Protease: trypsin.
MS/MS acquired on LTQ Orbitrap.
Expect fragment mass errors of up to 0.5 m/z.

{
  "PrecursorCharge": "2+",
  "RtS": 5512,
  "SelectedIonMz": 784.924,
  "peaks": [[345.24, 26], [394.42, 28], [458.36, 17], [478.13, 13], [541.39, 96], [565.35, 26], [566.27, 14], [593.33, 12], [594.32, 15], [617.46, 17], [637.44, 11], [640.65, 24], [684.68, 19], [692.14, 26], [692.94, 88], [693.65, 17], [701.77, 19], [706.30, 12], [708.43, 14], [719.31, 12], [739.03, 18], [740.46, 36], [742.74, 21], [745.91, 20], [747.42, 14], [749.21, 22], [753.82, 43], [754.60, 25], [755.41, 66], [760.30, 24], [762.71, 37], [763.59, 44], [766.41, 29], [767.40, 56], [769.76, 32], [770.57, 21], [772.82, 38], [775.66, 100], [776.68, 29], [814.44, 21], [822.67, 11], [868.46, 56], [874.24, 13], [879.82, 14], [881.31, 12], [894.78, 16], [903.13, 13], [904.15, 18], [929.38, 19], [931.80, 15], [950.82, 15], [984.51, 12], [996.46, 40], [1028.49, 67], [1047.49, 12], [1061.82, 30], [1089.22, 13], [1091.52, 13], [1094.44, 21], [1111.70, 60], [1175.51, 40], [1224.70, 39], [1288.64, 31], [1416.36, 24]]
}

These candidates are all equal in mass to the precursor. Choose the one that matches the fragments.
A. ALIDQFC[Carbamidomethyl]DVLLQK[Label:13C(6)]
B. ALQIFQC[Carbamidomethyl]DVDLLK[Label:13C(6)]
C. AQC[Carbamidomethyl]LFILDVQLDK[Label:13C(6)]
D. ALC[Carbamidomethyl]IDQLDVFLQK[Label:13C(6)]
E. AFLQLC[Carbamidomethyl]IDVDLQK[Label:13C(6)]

Answer: D
Matched b and y ions per candidate: 9 for A, 8 for B, 2 for C, 19 for D and 6 for E.

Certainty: 99%
Annotated peaks: 394.42 [y3]; 541.39 [y4]; 640.65 [y5]; 755.41 [y6]; 868.46 [y7]; 996.46 [y8]; 1111.70 [y9]; 1224.70 [y10]; 692.94 [y11++]; 345.24 [b3]; 458.36 [b4]; 814.44 [b7]; 929.38 [b8]; 1028.49 [b9]; 1175.51 [b10]; 1288.64 [b11]; 775.66 [precursor-H2O++]